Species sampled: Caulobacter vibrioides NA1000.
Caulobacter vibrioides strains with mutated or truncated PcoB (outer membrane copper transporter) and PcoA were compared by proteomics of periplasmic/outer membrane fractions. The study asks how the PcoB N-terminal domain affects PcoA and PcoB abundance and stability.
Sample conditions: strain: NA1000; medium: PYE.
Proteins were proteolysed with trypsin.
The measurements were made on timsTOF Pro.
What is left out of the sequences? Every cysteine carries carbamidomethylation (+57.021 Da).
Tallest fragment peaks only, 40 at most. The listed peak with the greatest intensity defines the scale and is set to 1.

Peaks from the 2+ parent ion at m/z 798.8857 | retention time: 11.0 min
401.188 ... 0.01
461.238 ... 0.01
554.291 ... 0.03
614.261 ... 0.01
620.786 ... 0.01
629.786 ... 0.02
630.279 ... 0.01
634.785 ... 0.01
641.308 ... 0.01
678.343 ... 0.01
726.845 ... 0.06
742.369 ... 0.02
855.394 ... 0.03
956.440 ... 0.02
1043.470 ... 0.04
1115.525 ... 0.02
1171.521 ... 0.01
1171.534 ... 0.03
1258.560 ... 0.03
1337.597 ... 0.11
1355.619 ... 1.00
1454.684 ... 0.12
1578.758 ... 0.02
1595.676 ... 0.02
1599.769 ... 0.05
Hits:
- AAVPSGASTGAHEANEK [99%]
Theoretical neutral mass: 1595.7540 Da; Bond coverage: 8 of 16; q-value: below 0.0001; Organism: Caulobacter vibrioides; Order not fixed by the main ion series: G6-A7, G10-E13, A14-K17
Ion assignments:
- y4, 461.24
- b7, 554.29
- y13-H2O++, 620.79
- y13++, 629.79
- b9, 742.37
- y8, 855.39
- y9, 956.44
- y10, 1043.47
- y12, 1171.53
- y13, 1258.56
- y14-H2O, 1337.60
- y14, 1355.62
- y15, 1454.68